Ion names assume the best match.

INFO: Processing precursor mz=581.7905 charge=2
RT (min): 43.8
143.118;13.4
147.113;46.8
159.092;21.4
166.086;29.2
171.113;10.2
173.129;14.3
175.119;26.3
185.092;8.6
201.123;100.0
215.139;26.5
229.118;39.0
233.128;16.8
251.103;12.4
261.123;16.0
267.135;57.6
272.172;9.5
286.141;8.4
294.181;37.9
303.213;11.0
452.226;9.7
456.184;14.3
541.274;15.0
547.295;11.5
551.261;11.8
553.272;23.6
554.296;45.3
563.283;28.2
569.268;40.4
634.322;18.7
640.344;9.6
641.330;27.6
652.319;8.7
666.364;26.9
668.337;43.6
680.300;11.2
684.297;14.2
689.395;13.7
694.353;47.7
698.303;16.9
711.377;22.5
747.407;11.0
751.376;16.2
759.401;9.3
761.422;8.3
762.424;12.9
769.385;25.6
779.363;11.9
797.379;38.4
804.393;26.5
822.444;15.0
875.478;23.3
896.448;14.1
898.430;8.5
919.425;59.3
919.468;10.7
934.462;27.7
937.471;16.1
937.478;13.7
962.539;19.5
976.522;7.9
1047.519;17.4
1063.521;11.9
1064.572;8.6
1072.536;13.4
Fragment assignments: y1 +F (166.086), y2 +T (267.135), y9 (934.462), y10 +E (1063.521), b2 +VE (229.118), b3 +G (286.141), b7 (684.297), b8 +L (797.379), b9 +V (896.448), b8-H2O (779.363), a2 (201.123), a8 (769.385)
Ranking:
* VEGSSSHLVTF	0.99
Modified residues: none | Molecular formula: C51H79N13O18 | Monoisotopic mass: 1161.5666 Da | Precursor error: -0.1 ppm | Share of listed intensity explained: 27% | Protein match: Complement C5 (C5, P01031) | Position in protein: 888-898 | Organism: Homo sapiens | Measured neutral mass: 1161.566 Da | Specificity: one end was not made by the enzyme

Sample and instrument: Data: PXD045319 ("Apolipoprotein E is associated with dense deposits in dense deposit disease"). Organism(s): Homo sapiens. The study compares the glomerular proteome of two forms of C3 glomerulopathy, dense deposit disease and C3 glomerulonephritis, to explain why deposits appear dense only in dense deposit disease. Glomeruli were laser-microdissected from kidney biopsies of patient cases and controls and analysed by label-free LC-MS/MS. Recorded for this sample: material: laser-microdissected glomeruli (FFPE kidney biopsy); clinical group: dense deposit disease. The proteins were cleaved with trypsin.